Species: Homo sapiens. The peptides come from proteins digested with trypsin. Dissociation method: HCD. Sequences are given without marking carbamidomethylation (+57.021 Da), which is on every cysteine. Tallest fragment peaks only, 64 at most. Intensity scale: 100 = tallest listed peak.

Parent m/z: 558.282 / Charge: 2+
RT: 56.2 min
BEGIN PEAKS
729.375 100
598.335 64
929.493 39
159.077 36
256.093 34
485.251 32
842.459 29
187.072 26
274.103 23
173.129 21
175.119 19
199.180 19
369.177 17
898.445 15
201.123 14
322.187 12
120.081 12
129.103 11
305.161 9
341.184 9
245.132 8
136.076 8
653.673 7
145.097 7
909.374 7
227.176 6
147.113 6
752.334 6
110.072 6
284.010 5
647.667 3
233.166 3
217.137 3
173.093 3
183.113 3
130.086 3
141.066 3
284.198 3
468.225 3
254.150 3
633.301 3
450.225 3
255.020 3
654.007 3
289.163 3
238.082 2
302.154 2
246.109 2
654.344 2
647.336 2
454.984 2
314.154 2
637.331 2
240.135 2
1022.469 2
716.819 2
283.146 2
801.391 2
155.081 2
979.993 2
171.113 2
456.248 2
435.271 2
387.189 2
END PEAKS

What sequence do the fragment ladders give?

The 2+ precursor ion, m/z 558.282, has neutral mass 1114.549 Da.

Stepping through the y ions from the C-terminus, beginning from water plus a proton (19.018):
y1 175.119: +156.101 = R
y2 322.187: +147.068 = F
y3 485.251: +163.064 = Y
y4 598.335: +113.084 = L/I
y5 729.375: +131.040 = M
y6 842.459: +113.084 = L/I
y7 929.493: +87.034 = S
From the end of the y ladder to the whole peptide (MH+): 186.06 = possibly W, or A + D, or E + G

b ions: N-terminus first, starting mass one proton (1.007):
b(n) 187.072: +186.065 = possibly W, or A + D, or E + G
b(n) 274.103: +87.031 = S
b(n) 387.189: +113.086 = L/I

These steps get as far as {186.065}SLMLYFR, leaving the gaps open. Each L may be isoleucine.

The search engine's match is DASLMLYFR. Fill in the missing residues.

The gap of 186.065 is DA, calculated 186.064.
Peptide mass: 1114.548 Da (calculated).

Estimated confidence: 99%
Peak labels:
120.081 → F immonium
136.076 → Y immonium
159.077 → a2
173.129 → internal SL-CO
175.119 → y1
183.113 → internal SL-H2O
187.072 → b2
201.123 → internal SL
217.137 → internal LM-CO
245.132 → internal LM
246.109 → a3
256.093 → b3-H2O
274.103 → b3
305.161 → y2-NH3
322.187 → y2
369.177 → b4-H2O
387.189 → b4
456.248 → y7-H2O^2
468.225 → y3-NH3
485.251 → y3
598.335 → y4
729.375 → y5
842.459 → y6
929.493 → y7